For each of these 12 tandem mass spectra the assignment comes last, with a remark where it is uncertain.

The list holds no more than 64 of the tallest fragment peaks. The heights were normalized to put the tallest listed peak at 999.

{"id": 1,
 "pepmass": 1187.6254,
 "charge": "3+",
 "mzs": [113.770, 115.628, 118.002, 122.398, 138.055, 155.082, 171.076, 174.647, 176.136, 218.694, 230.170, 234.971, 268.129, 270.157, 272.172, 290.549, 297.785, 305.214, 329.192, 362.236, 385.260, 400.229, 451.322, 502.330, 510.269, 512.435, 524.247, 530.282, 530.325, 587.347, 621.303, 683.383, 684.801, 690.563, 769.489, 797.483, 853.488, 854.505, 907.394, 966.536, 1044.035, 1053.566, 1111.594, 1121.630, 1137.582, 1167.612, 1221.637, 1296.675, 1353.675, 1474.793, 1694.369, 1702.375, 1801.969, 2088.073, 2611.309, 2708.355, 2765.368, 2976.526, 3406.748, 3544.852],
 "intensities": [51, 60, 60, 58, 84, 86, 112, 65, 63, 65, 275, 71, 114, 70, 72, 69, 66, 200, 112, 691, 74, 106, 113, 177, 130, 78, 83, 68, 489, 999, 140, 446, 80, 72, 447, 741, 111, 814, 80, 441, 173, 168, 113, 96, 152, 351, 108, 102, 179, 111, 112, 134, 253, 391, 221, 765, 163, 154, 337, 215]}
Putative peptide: [+304.2071]-GPAGPIGPP[+15.9949]GP[+15.9949]AGQP[+15.9949]GDK[+304.2071]GEGGSP[+15.9949]GLP[+15.9949]GIAGPR
ID confidence: 0.65
Other candidates: something else - 0.35
Fragment assignments:
155.082 internal-GP
171.076 internal-P[+15.9949]G
268.129 internal-GPP[+15.9949]
272.172 y2
305.214 whole tag
329.192 y3
362.236 b1
400.229 y4
502.330 a3
530.325 b3
587.347 b4
683.383 y7
769.489 a6
797.483 b6
853.488 y9
854.505 b7
966.536 y10
1053.566 y11
1121.630 b10
1167.612 y13
1353.675 y15
2708.355 b24

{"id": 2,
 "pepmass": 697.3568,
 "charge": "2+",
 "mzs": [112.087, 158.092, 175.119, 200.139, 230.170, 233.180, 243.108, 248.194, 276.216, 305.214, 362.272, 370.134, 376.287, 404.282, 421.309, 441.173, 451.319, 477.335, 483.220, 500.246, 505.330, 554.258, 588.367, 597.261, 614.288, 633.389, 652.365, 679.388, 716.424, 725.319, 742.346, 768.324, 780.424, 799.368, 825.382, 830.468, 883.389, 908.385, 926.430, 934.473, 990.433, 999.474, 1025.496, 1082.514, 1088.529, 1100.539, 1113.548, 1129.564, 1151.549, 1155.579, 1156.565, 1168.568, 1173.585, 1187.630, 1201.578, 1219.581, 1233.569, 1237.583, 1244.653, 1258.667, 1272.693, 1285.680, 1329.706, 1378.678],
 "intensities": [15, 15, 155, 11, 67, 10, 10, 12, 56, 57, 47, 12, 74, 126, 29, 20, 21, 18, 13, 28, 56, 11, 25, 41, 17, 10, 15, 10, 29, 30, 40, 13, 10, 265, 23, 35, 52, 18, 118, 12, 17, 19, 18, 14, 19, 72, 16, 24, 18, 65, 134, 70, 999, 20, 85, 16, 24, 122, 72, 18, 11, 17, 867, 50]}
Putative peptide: [+304.2071]-VTM[+15.9949]QNLN[-17.0265]DR
ID confidence: 0.75
Other candidates: something else - 0.25
Fragment assignments:
112.087 imm. R-NH3
158.092 y1-NH3
175.119 y1
305.214 whole tag
370.134 y3-NH3
376.287 a1
404.282 b1
477.335 a2
483.220 y4-NH3
500.246 y4
505.330 b2
588.367 b3-CH4SO
597.261 y5-NH3
614.288 y5
652.365 b3
716.424 b4-CH4SO
725.319 y6-NH3
742.346 y6
780.424 b4
825.382 y7-CH4SO
830.468 b5-CH4SO
926.430 y8-CH4SO
990.433 y8
1201.578 b8-H2O

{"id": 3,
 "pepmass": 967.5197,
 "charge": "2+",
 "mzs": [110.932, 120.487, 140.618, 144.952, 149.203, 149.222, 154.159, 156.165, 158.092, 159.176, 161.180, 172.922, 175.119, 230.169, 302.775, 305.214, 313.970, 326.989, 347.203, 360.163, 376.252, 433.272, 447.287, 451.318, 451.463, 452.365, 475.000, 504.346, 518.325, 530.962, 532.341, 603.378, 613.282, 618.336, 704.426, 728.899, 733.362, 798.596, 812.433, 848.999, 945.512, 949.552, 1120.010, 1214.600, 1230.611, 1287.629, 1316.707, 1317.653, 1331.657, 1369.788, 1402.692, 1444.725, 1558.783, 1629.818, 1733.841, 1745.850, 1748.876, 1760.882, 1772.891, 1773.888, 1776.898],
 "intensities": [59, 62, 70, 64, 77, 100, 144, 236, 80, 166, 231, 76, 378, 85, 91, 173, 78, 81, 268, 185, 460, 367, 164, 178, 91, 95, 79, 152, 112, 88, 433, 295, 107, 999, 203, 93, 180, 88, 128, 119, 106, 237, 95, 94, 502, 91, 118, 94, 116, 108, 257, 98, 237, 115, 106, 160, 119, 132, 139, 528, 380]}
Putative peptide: [+304.2071]-AGVATPGLTEDQLW[+15.9949]R
ID confidence: 0.75
Other candidates: something else - 0.25
Fragment assignments:
158.092 y1-NH3
175.119 y1
305.214 whole tag
360.163 y2-NH3
376.252 b1
433.272 b2
504.346 a3
532.341 b3
603.378 b4
613.282 internal-PGLTED
618.336 y4
704.426 b5
733.362 y5
1230.611 y10
1316.707 b11
1331.657 y11
1402.692 y12
1558.783 y14

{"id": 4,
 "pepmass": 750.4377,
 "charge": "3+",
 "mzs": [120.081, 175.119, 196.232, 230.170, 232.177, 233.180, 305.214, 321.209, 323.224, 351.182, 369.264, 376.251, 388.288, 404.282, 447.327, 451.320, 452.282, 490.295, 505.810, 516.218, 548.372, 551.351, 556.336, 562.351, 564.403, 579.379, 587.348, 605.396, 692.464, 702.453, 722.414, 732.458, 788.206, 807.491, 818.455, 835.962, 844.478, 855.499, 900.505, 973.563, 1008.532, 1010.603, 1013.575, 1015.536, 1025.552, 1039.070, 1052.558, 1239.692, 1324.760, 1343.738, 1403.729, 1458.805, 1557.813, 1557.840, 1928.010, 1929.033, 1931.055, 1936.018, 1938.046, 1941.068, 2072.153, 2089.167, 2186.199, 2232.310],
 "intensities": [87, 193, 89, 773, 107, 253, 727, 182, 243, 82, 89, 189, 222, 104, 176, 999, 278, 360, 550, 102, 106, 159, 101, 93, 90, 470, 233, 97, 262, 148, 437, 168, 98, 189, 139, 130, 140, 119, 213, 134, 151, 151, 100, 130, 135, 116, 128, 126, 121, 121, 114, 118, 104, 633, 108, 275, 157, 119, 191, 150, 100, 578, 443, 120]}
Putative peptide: [+304.2071]-K[+304.2071]SADTLW[+31.9898]DIQK[+304.2071]
ID confidence: 0.90
Other candidates: none
Modifications: a TMTpro tag on the N-terminus, a TMTpro tag on K1, dioxidation on W7 and a TMTpro tag on K11
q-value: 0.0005
Protein match: L-lactate dehydrogenase B chain (Ldhb, P16125)
Position in protein: 319-329
Species: Mus musculus
Fragment assignments:
305.214 whole tag
369.264 b1^2
451.320 y1
505.810 b4^2
556.336 b5^2
562.351 y2-NH3
579.379 y2
692.464 y3
807.491 y4
835.962 b9^2
1008.532 y5-NH3
1010.603 b4
1025.552 y5
1239.692 y7
1557.840 b8

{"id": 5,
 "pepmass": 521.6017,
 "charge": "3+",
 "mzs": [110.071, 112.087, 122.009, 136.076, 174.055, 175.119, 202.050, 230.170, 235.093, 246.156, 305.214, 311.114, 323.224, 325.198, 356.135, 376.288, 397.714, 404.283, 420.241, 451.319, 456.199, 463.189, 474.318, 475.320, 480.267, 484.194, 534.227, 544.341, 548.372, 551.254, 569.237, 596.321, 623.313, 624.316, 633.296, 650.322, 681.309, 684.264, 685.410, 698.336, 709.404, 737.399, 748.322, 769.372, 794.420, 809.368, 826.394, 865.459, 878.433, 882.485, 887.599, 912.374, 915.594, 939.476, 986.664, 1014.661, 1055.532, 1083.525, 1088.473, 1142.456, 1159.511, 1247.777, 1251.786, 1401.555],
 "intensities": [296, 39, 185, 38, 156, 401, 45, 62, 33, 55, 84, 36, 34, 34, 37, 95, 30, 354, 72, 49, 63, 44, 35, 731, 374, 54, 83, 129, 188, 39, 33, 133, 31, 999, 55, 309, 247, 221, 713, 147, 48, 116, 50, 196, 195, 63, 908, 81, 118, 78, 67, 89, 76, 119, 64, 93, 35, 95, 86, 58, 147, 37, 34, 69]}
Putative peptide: [+304.2071]-VAC[+45.9877]IGAW[+31.9898]HPAR
ID confidence: 0.40
Other candidates: something else - 0.60
Fragment assignments:
110.071 imm. H
112.087 imm. R-NH3
175.119 y1
246.156 y2
305.214 whole tag
325.198 y3-H2O
356.135 internal-W[+31.9898]H
376.288 a1
404.283 b1
475.320 b2
480.267 y4
484.194 internal-GAW[+31.9898]H
596.321 a3
624.316 b3
650.322 b9-H2O^2
681.309 y5-NH3
698.336 y5
709.404 a4
737.399 b4
769.372 y6
794.420 b5
809.368 y7-NH3
826.394 y7
865.459 b6
939.476 y8
1055.532 a7
1083.525 b7
1088.473 y9
1159.511 y10

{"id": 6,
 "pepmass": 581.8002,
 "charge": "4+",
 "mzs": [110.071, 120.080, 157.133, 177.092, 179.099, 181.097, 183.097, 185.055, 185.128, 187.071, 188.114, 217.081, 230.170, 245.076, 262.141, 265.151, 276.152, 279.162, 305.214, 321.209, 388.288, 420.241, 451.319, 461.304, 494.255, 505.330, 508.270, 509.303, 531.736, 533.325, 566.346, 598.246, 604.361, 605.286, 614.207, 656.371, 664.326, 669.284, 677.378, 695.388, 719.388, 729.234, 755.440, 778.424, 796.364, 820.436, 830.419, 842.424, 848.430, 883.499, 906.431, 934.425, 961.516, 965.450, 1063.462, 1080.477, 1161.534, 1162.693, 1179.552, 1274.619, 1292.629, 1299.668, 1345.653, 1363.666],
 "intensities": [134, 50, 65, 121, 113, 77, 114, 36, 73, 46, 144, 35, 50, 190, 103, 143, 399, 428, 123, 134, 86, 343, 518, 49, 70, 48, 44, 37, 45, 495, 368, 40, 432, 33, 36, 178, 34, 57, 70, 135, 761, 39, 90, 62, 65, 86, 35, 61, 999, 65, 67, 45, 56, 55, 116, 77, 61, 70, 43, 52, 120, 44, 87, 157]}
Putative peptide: [+304.2071]-DLADELALVDVM[+15.9949]EDK[+304.2071] with an aluminium ion in place of three protons (+23.958 Da) (unlocalised)
ID confidence: 0.90
Other candidates: none
Protein match: L-lactate dehydrogenase A chain (Ldha, P06151)
Position in protein: 43-57
Species: Mus musculus
Fragment assignments:
157.133 internal-LA-CO
185.128 internal-LA
187.071 internal-AD
217.081 internal-DE-CO
245.076 internal-DE
305.214 whole tag
420.241 b1
451.319 y1
505.330 a2
531.736 y6-H2O^2
533.325 b2
566.346 y2
604.361 b3
677.378 y3-H2O
695.388 y3
719.388 b4
778.424 y4-CH4SO
820.436 a5
830.419 b5-H2O
842.424 y4
848.430 b5
961.516 b6
1080.477 y6
1161.534 y7-H2O
1179.552 y7
1274.619 y8-H2O
1292.629 y8
1299.668 y9-CH4SO
1345.653 y9-H2O
1363.666 y9

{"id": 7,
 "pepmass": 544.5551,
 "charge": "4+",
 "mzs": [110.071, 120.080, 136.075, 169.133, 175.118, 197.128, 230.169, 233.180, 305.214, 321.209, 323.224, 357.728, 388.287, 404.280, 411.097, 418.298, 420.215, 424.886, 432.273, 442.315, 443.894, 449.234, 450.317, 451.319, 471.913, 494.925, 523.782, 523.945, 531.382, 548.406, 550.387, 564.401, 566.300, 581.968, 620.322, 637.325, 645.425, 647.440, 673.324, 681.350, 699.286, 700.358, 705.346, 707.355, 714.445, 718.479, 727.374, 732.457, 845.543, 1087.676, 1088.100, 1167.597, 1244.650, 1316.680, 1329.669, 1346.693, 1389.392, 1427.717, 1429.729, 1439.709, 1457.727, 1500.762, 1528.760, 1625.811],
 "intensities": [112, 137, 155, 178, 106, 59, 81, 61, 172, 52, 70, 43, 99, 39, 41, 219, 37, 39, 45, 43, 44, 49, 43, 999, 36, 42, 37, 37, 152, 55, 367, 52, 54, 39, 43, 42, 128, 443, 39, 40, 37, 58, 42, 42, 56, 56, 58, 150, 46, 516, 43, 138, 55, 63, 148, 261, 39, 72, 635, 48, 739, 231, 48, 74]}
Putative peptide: [+304.2071]-LINSLYPEGQAPVK[+304.2071] plus a calcium ion in place of two protons (+37.947 Da), site not determined
ID confidence: 0.90
Other candidates: none
Protein match: Transgelin-2 (Tagln2, Q9WVA4)
Position in protein: 65-78
Species: Mus musculus
Fragment assignments:
136.075 imm. Y
169.133 internal-PV-CO
197.128 internal-PV
305.214 whole tag
418.298 b1
451.319 y1
531.382 b2
550.387 y2
645.425 b3
647.440 y3
714.445 b4-H2O
718.479 y4
732.457 b4
845.543 b5
1088.100 precursor^2
1167.597 y8
1329.669 b9
1429.729 a10
1439.709 b10-H2O
1457.727 b10
1500.762 a11
1528.760 b11
1625.811 b12

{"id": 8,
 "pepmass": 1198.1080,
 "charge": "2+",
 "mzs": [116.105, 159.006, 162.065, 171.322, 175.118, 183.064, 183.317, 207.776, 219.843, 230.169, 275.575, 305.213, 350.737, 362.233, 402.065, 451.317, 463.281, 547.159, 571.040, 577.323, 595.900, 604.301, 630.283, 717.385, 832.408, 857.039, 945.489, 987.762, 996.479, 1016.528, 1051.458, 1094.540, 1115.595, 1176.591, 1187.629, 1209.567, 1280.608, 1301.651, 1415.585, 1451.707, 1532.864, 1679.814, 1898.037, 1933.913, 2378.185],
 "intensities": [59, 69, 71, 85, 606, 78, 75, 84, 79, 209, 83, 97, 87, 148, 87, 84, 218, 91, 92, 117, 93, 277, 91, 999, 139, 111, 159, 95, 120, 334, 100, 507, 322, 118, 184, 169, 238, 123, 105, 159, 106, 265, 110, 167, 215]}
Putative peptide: [+304.2071]-GTGGVD[-18.0106]TAAVADVYDISNIDR
ID confidence: 0.75
Other candidates: [+304.2071]-GTGGVDT[-18.0106]AAVADVYDISNIDR - 0.10; something else - 0.15
The fragments leave the site open.
Protein match: Creatine kinase S-type, mitochondrial (Ckmt2, Q6P8J7)
Position in protein: 355-375
Species: Mus musculus
Fragment assignments under the best match:
175.118 y1
305.213 whole tag
362.233 b1
463.281 b2
577.323 b4
604.301 y5
717.385 y6
832.408 y7
945.489 b8
1016.528 b9
1094.540 y9
1115.595 b10
1209.567 y10
1280.608 y11
1301.651 b12

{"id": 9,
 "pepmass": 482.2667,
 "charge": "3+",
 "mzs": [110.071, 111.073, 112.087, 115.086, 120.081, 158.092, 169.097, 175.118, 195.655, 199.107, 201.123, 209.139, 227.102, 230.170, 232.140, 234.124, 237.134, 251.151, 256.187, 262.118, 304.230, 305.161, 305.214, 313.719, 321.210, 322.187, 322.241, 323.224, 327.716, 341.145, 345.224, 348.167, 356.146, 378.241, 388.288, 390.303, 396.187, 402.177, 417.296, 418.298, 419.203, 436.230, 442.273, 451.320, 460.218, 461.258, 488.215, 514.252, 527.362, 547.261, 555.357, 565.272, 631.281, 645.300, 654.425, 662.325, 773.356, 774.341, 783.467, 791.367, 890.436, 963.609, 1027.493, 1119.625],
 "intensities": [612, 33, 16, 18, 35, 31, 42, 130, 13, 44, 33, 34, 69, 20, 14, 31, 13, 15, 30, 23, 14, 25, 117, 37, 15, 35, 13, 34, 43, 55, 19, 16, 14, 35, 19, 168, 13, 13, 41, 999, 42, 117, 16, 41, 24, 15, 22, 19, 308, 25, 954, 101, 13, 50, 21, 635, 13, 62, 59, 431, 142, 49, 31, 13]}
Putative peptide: unknown

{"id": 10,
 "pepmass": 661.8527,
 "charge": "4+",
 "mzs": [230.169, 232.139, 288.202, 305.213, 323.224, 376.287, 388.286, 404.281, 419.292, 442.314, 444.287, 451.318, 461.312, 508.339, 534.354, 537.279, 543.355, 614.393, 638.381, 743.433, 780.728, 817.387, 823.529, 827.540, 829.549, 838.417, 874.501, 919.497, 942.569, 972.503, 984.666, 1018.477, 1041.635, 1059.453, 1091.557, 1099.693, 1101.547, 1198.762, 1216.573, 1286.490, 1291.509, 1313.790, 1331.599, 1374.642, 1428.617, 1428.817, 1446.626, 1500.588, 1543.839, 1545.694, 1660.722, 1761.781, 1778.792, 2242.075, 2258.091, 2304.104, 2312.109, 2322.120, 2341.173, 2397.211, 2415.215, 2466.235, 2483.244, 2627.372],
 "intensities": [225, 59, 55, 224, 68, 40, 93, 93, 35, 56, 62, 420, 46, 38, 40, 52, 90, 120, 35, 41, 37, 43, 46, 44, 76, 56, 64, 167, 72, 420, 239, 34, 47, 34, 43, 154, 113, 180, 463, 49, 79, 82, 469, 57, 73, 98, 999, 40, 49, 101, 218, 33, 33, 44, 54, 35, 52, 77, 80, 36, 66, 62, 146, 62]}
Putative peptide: [+304.2071]-RVAED[-18.0106]DEDDDVDTK[+304.2071]K[+304.2071]
ID confidence: 0.40
Other candidates: [+304.2071]-RVAEDD[-18.0106]EDDDVDTK[+304.2071]K[+304.2071] - 0.40; something else - 0.20
The fragments leave the site open.
Fragment assignments under the best match:
305.213 whole tag
442.314 y2^2
451.318 y1
461.312 b1
534.354 internal-TK[+304.2071]
543.355 b2-NH3
614.393 b3-NH3
743.433 b4-NH3
972.503 b6
984.666 y3
1099.693 y4
1101.547 b7
1198.762 y5
1216.573 b8
1313.790 y6
1331.599 b9
1428.617 b10-H2O
1428.817 y7
1446.626 b10
1543.839 y8
1545.694 b11
1660.722 b12
1761.781 b13

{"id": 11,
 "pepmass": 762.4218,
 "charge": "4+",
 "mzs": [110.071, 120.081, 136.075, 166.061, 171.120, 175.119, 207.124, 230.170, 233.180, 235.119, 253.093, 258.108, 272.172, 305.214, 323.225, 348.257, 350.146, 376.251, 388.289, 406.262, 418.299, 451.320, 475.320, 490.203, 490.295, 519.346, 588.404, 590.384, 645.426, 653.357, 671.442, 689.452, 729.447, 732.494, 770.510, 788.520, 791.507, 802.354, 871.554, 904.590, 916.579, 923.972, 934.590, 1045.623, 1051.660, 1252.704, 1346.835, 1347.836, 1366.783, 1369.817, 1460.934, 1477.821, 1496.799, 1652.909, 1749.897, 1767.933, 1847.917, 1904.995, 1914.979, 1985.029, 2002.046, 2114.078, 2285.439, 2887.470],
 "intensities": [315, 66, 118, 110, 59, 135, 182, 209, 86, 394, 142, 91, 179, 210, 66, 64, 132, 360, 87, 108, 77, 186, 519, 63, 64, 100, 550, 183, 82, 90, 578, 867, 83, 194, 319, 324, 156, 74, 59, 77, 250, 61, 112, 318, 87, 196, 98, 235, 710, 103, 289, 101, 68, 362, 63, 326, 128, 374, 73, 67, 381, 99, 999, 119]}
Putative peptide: [+304.2071]-AVLTVQEPHDGTQPW[+31.9898]FISK[+304.2071]PR
ID confidence: 0.90
Other candidates: none
Modifications: a TMTpro tag on the N-terminus, dioxidation on W15 and a TMTpro tag on K19
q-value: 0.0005
Protein match: Myosin light chain kinase, smooth muscle (Mylk, Q6PDN3)
Position in protein: 696-716
Species: Mus musculus
Fragment assignments:
110.071 imm. H
120.081 imm. F
175.119 y1
207.124 internal-PH-CO
235.119 internal-PH
253.093 internal-HD
258.108 internal-QE
272.172 y2
305.214 whole tag
348.257 a1
350.146 internal-PHD
376.251 b1
475.320 b2
588.404 b3
671.442 b4-H2O
689.452 b4
770.510 b5-H2O
788.520 b5
791.507 y4
904.590 y5
916.579 b6
1045.623 b7
1051.660 y6
1252.704 y7-NH3
1366.783 y8
1477.821 y9-NH3
1652.909 y11
1767.933 y12
1904.995 y13
1985.029 y14-NH3
2002.046 y14
2114.078 y15-NH3

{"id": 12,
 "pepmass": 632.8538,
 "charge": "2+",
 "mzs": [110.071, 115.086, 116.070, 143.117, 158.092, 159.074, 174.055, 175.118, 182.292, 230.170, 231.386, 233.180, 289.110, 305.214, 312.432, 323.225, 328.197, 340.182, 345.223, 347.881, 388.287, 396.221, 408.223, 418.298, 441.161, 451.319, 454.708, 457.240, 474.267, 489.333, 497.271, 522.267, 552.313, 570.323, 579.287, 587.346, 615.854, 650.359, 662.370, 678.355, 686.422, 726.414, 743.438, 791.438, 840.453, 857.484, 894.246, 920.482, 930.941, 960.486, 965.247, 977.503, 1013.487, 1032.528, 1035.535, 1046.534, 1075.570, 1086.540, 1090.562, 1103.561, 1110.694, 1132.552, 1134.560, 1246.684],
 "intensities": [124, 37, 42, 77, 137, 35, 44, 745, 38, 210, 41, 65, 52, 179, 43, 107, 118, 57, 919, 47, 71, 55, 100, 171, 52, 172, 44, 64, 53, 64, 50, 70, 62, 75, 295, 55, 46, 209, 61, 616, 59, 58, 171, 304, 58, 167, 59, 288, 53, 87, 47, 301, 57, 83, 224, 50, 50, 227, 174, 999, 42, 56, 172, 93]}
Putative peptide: [+304.2071]-CNGVLEGIR
ID confidence: 0.90
Other candidates: none
Fragment assignments:
158.092 y1-NH3
175.118 y1
305.214 whole tag
328.197 y3-NH3
345.223 y3
408.223 b1
457.240 y4-NH3
474.267 y4
522.267 b2
570.323 y5-NH3
579.287 b3
587.346 y5
650.359 a4
678.355 b4
686.422 y6
726.414 y7-NH3
743.438 y7
791.438 b5
840.453 y8-NH3
857.484 y8
920.482 b6
977.503 b7

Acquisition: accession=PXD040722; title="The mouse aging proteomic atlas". The material is from Mus musculus. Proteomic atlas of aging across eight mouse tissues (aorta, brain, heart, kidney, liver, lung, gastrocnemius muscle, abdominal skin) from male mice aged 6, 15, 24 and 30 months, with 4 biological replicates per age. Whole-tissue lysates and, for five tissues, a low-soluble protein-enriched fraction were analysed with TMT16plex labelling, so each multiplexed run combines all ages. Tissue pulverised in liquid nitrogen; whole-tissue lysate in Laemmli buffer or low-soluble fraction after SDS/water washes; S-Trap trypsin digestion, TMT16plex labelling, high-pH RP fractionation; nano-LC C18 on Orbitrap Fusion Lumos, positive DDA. Cleavage enzyme: trypsin. Measured on Orbitrap Fusion Lumos.